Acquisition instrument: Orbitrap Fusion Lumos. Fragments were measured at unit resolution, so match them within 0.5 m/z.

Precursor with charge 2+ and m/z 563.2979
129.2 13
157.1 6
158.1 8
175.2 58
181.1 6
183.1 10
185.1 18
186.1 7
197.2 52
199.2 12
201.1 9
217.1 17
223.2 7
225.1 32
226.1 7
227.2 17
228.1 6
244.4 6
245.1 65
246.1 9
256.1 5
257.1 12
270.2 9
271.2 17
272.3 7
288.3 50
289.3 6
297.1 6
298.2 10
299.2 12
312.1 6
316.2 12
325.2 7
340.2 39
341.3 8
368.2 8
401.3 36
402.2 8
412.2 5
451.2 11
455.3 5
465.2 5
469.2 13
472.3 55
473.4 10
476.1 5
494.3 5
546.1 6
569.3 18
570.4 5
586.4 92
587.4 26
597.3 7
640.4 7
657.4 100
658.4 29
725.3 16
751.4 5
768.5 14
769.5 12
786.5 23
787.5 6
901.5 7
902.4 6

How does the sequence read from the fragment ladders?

From precursor m/z 563.2979 and charge 2+, the neutral mass comes to 1124.581 Da.

y ladder as read from the C-terminus, with water plus a proton (19.018) as the base:
y1 175.2: +156.2 = R
y2 288.3: +113.1 = L/I
y3 401.3: +113.0 = L/I
y4 472.3: +71.0 = A
y5 586.4: +114.1 = N
y6 657.4: +71.0 = A
y7 786.5: +129.1 = E
y8 901.5: +115.0 = D
End of the y ladder to MH+: 224.1 = perhaps H + S (order unknown)

Series: b; read from: N-terminus; start: a proton (1.007):
b2 225.1: +224.1 = perhaps H + S (order unknown)
b3 340.2: +115.1 = D
b4 469.2: +129.0 = E
b? 725.3: +256.1 = tentatively K/Q + K/Q
From the last b ion to the whole peptide (MH+, less water): 382.3 = a gap (residues unknown)

That gives [224.1]DEANALLR; these steps do not settle the rest. Each L may be isoleucine.

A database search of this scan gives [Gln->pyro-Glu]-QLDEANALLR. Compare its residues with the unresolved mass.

[Gln->pyro-Glu]-QL weighs 224.116, for the gap of 224.1.
Its calculated mass is 1124.583 Da, and the precursor gives 1124.581.

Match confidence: 99%
Peak identities: y1-H2O+ 157.1; y1-NH3+ 158.1; y1+ 175.2; a2+ 197.2; b2+ 225.1; y2-H2O+ 270.2; y2-NH3+ 271.2; y2+ 288.3; a3+ 312.1; b3+ 340.2; y3+ 401.3; y3+ isotope 402.2; b4-H2O+ 451.2; y4-NH3+ 455.3; b4+ 469.2; y4+ 472.3; y4+ isotope 473.4; y5+ 586.4; y5+ isotope 587.4; y6-NH3+ 640.4; y6+ 657.4; y6+ isotope 658.4; b7+ 725.3; y7-H2O+ 768.5; y7+ 786.5; y7+ isotope 787.5; y8+ 901.5